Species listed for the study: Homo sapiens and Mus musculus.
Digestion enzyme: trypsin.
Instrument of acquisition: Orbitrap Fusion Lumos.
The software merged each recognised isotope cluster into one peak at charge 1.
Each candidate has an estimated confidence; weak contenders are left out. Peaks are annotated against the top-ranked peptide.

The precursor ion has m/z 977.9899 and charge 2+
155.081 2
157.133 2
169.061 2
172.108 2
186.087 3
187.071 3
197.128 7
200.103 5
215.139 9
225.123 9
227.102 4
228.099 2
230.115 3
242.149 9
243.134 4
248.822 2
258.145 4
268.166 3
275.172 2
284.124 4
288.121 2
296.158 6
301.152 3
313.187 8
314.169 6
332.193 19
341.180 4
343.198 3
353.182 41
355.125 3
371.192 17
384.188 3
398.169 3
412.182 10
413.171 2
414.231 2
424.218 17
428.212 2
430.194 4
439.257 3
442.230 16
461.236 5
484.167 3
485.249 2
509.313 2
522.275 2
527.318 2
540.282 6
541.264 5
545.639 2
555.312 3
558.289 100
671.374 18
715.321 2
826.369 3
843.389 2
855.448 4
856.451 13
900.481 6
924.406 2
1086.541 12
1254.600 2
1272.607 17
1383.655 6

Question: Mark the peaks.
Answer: 169.061 = internal-GE-H2O; 172.108 = internal-QA-CO; 186.087 = internal-QG; 187.071 = internal-GE; 200.103 = internal-QA; 215.139 = a2; 225.123 = b2-H2O; 227.102 = internal-PE; 230.115 = internal-TQ; 242.149 = internal-LQ; 243.134 = b2; 258.145 = y2-NH3; 275.172 = y2; 284.124 = internal-PEG; 288.121 = internal-GET; 313.187 = internal-LQA; 332.193 = y3; 343.198 = a3; 353.182 = b3-H2O; 371.192 = b3; 412.182 = internal-PEGQ; 424.218 = b4-H2O; 428.212 = internal-LQGE; 442.230 = b4; 461.236 = y4; 527.318 = a5; 540.282 = y5-H2O; 541.264 = y5-NH3; 555.312 = b5; 558.289 = y5; 671.374 = y6; 900.481 = y8; 1086.541 = y10; 1254.600 = y12-H2O; 1272.607 = y12

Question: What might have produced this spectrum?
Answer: ELQALQGEGETQLPEGQK
Est. probability: 99%

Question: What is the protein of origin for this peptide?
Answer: Unconventional myosin-VIIa (Myo7a, P97479, Mus musculus), residues 1086 to 1103.

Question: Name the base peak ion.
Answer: The peak at m/z 558.289 comes from y5, that is, the last 5 residues (PEGQK), charge 1+.